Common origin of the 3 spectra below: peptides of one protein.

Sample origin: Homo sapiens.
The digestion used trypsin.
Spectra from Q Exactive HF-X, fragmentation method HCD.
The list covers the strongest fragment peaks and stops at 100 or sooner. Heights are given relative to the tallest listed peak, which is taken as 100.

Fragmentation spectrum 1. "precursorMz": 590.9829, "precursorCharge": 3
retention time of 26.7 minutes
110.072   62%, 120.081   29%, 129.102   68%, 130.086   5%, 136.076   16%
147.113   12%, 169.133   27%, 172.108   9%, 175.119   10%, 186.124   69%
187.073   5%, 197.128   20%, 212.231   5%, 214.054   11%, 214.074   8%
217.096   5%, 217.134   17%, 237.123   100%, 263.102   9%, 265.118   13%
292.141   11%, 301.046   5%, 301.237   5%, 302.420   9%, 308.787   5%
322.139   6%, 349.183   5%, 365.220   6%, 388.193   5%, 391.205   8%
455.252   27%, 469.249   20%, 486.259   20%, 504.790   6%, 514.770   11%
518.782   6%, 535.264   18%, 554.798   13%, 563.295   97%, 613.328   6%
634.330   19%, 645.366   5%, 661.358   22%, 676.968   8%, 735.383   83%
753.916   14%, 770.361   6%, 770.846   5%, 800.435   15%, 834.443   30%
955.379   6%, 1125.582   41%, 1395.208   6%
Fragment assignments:
ion	m/z
y(1)	175.119
y(4)	535.264
y(5)	634.330
y(6)	735.383
y(7)	834.443
y(8)++	486.259
y(9)++	514.770
y(10)	1125.582
y(10)++	563.295
y(12)++	661.358
y(14)++	753.916
b(2)	265.118
b(3)	322.139
b(8)	800.435
b(9)++	469.249
b(10)++	518.782
a(2)	237.123
int. PV-CO	169.133
int. GK	186.124
int. PV	197.128
int. PGH	292.141
imm(H)	110.072
imm(Y)	136.076
Suggested sequence: TYGKPVPGHVTVSIC(cam)R (prob. 99%)

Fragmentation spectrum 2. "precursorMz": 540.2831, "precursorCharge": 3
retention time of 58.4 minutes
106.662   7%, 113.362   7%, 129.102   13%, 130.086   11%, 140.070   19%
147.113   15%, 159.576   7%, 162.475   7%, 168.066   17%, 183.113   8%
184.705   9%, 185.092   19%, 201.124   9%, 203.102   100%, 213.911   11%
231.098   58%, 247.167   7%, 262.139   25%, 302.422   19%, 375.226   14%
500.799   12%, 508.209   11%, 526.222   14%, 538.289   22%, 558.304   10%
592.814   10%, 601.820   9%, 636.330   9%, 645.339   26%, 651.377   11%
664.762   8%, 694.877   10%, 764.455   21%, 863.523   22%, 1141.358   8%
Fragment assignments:
ion	m/z
y(1)	147.113
y(2)	262.139
y(3)	375.226
y(4)	538.289
y(5)	651.377
y(6)	764.455
y(7)	863.523
y(8)++	500.799
y(9)++	558.304
y(10)++	601.820
y(11)++	645.339
y(12)++	694.877
b(2)	231.098
y(1)-H2O	129.102
y(1)-NH3	130.086
y(10)-H2O++	592.814
y(11)-H2O++	636.330
a(2)	203.102
Suggested sequence: TEVSSN(deam)HVLIYLDK (prob. 98%)

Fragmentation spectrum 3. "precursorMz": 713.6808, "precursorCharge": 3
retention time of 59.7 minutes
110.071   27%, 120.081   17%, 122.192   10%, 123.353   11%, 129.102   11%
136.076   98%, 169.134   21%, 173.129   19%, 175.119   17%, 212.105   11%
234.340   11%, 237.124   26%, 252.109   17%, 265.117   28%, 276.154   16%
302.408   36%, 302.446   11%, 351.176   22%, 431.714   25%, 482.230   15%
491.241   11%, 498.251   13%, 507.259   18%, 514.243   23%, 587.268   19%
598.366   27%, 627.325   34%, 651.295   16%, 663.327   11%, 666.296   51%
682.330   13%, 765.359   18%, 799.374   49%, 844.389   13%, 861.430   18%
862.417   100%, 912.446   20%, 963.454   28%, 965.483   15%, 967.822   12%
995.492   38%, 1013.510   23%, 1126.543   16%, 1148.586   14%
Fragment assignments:
ion	m/z
y(2)	276.154
y(6)	666.296
y(7)	765.359
y(8)	862.417
y(8)++	431.714
y(9)	963.454
y(9)++	482.230
y(10)	1126.543
b(2)	252.109
b(3)	351.176
b(4)	514.243
b(5)	627.325
b(7)	799.374
b(8)	912.446
b(9)	1013.510
b(9)++	507.259
y(1)-H2O	129.102
y(8)-H2O	844.389
b(9)-H2O	995.492
b(9)-H2O++	498.251
int. TY-CO	237.124
int. TY	265.117
int. PVSSTN(deam)	587.268
imm(H)	110.071
imm(Y)	136.076
Suggested sequence: HNVYIN(deam)GITYTPVSSTN(deam)EK (prob. 95%)

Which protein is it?
Alpha-2-macroglobulin (A2M, P01023).

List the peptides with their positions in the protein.
TYGKPVPGHVTVSICR (255-270), HNVYINGITYTPVSSTNEK (646-664), TEVSSNHVLIYLDK (1408-1421).

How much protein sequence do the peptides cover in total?
Covered: 49 of 1474 residues = 3%.